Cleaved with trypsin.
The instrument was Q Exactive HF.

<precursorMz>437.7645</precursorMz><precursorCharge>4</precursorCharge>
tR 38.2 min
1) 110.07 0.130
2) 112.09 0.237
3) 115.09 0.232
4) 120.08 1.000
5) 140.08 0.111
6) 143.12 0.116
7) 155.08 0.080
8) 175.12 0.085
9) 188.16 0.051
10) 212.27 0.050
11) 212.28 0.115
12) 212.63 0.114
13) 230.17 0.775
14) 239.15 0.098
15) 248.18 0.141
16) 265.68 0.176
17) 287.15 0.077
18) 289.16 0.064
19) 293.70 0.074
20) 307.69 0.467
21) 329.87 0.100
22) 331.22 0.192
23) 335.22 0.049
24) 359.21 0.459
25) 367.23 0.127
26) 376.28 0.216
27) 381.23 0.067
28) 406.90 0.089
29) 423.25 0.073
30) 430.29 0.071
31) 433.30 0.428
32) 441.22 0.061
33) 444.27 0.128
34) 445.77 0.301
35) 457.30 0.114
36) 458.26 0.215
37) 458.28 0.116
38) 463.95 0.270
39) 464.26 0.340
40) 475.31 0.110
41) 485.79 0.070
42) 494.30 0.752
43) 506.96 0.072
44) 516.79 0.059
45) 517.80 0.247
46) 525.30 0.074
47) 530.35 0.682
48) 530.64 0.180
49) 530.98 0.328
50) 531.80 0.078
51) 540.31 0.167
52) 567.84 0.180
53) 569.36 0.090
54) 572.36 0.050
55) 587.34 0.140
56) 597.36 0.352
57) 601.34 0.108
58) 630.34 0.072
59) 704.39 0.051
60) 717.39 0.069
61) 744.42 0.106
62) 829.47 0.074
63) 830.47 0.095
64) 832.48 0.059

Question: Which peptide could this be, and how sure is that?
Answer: (tmt)-EVRFPGFRPGK(tmt)
Match confidence: 99%

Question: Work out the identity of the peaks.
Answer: 112.09: immonium R-NH3, 120.08: immonium F, 155.08: int. PG, 230.17: whole tag, 265.68: y3^2, 307.69: b3^2, 329.87: y7^3, 331.22: a1, 335.22: y4-NH3^2, 359.21: b1, 376.28: y1, 381.23: b4^2, 406.90: b8^3, 430.29: a2, 433.30: y2, 445.77: y6^2, 458.26: b6^2, 458.28: b2, 463.95: y10^3, 485.79: y7-NH3^2, 494.30: y7^2, 530.35: y3, 531.80: b7^2, 567.84: y8^2, 597.36: b3-NH3, 601.34: b8-NH3^2, 744.42: b4-NH3

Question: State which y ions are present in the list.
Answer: y1, y2, y3, y6, y7, y8 and y10.

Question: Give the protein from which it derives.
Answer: Trigger factor (tig, Q935Z3), residues 40 to 50 (shared; other genes: 1).

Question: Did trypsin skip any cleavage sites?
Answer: 1; cleavage was missed after R3.